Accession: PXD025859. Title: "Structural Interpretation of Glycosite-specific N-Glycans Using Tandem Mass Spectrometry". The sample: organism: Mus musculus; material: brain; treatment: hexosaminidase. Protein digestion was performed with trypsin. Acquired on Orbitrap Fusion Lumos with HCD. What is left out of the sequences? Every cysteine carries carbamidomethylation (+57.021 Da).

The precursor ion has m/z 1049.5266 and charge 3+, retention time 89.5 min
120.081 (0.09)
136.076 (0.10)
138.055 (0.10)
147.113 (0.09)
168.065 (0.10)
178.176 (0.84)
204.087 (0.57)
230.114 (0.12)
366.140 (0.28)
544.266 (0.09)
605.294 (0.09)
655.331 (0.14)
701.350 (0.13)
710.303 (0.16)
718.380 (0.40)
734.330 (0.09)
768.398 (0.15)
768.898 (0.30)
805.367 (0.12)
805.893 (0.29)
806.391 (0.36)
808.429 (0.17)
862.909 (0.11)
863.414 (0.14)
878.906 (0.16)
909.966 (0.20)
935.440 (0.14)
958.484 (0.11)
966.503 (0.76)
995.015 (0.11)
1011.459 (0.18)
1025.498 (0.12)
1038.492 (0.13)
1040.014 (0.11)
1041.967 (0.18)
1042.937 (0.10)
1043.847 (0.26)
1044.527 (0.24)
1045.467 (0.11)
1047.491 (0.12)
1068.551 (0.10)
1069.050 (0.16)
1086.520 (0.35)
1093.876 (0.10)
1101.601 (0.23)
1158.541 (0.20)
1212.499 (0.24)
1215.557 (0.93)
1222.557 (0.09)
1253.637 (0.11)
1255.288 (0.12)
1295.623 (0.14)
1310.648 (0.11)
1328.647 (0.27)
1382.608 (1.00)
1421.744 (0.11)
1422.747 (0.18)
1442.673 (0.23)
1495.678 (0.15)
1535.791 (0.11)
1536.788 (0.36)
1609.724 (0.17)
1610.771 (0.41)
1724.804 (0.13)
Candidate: FQ[Deamidated]EHLQLQNLGINPANIGFSTLTMESDK
Estimated confidence: outside chance, 30%
Close rivals: FQEHLQLQ[Deamidated]NLGINPANIGFSTLTMESDK (outside chance, 30%); FQEHLQ[Deamidated]LQNLGINPANIGFSTLTMESDK (outside chance, 20%); other (outside chance, 20%)
Precursor neutral mass: 3145.558 Da
Annotation, assuming the first:
Imm-F 120.081
y1+ 147.113
b11++ 655.331
y6+ 710.303
b13++ 768.898
y7-H2O+ 805.367
y15++ 805.893
y15++ isotope 806.391
b14-H2O++ 808.429
y16++ 862.909
y16++ isotope 863.414
b16++ 909.966
b17++ 966.503
b18++ 995.015
y9+ 1011.459
b8+ 1025.498
prec-NH3+++ 1043.847
b19++ 1068.551
b19++ isotope 1069.050
y10+ 1158.541
y11+ 1215.557
y12-H2O+ 1310.648
y12+ 1328.647
b12+ 1422.747
y13+ 1442.673
b13+ 1536.788
y15+ 1610.771
y16+ 1724.804